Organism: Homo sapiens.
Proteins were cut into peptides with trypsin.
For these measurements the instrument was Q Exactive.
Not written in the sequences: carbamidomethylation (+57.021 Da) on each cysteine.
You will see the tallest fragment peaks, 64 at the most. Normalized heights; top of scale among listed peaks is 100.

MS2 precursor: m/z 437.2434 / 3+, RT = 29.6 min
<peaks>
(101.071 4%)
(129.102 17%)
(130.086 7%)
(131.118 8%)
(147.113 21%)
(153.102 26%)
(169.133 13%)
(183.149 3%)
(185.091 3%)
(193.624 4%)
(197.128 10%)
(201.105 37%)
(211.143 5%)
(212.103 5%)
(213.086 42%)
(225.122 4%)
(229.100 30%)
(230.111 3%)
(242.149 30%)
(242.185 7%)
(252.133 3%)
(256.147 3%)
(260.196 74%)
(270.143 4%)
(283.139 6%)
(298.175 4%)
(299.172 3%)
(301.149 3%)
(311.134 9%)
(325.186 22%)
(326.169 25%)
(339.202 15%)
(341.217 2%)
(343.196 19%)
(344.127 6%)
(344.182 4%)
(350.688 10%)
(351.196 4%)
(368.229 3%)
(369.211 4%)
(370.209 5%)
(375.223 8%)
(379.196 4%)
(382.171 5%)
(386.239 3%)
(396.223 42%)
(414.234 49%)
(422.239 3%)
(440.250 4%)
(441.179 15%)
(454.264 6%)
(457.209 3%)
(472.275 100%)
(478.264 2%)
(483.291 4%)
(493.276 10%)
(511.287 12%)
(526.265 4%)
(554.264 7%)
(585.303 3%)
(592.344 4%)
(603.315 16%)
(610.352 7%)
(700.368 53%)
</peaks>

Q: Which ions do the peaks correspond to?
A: 147.113 = y1, 260.196 = y2, 375.223 = y3, 472.275 = y4, 603.315 = y5, 700.368 = y6, 350.688 = y6^2, 242.149 = b2, 343.196 = b3, 414.234 = b4, 511.287 = b5, 610.352 = b6, 129.102 = y1-H2O, 130.086 = y1-NH3, 242.185 = y2-H2O, 454.264 = y4-H2O, 585.303 = y5-H2O, 225.122 = b2-NH3, 325.186 = b3-H2O, 326.169 = b3-NH3, 396.223 = b4-H2O, 493.276 = b5-H2O, 592.344 = b6-H2O, 386.239 = a4, 483.291 = a5, 169.133 = int. PV-CO, 185.091 = int. PD-CO, 197.128 = int. PV, 201.105 = int. PM-CO, 212.103 = int. QT-H2O, 213.086 = int. PD, 229.100 = int. PM, 230.111 = int. QT, 252.133 = int. TAP-H2O, 270.143 = int. TAP, 283.139 = int. QTA-H2O, 301.149 = int. QTA, 344.127 = int. MPD, 369.211 = int. TAPV, 441.179 = int. PMPD, 457.209 = int. MPDL, 554.264 = int. PMPDL, 101.071 = immonium Q

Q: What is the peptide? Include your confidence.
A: LQTAPVPMPDLK
Estimated confidence: confident

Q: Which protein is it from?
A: Microtubule-associated protein tau (MAPT, P10636), residues 560 to 571.

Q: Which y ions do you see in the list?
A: y1, y2, y3, y4, y5 and y6.

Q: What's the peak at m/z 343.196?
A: m/z 343.196 is labelled b3, which refers to the first 3 residues (LQT), charge 1+.